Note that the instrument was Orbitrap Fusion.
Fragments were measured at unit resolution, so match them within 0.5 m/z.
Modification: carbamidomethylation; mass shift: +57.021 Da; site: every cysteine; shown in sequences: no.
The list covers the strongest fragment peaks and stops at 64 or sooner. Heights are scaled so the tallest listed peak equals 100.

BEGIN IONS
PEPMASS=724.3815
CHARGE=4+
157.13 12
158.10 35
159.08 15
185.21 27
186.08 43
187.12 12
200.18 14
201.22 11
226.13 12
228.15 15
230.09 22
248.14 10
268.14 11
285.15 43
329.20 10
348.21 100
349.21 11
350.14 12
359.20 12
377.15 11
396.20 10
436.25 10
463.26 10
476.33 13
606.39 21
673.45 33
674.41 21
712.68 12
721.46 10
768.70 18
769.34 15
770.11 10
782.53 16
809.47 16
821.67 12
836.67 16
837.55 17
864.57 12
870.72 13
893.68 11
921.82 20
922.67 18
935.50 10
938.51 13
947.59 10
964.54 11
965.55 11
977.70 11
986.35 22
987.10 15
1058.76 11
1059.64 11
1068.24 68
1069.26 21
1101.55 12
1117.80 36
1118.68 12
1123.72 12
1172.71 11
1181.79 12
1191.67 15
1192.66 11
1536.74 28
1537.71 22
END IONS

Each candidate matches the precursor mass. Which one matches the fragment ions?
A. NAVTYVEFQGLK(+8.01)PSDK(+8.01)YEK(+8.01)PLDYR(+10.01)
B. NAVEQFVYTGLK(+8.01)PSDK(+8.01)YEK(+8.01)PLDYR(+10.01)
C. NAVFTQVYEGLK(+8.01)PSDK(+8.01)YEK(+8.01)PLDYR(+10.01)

C (NAVFTQVYEGLK(+8.01)PSDK(+8.01)YEK(+8.01)PLDYR(+10.01)).

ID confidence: 99%
Ion assignments: {"158.10": "a2", "185.21": "y1", "186.08": "b2", "268.14": "b3-NH3", "285.15": "b3", "348.21": "y2", "463.26": "y3", "673.45": "y5", "712.68": "y17^3", "769.34": "y12^2", "809.47": "y6", "893.68": "y14^2", "938.51": "y7", "977.70": "y16-H2O^2", "1068.24": "y17^2", "1101.55": "y8", "1117.80": "y18^2", "1172.71": "y19-H2O^2", "1181.79": "y19^2", "1536.74": "y12", "1537.71": "y12+i"}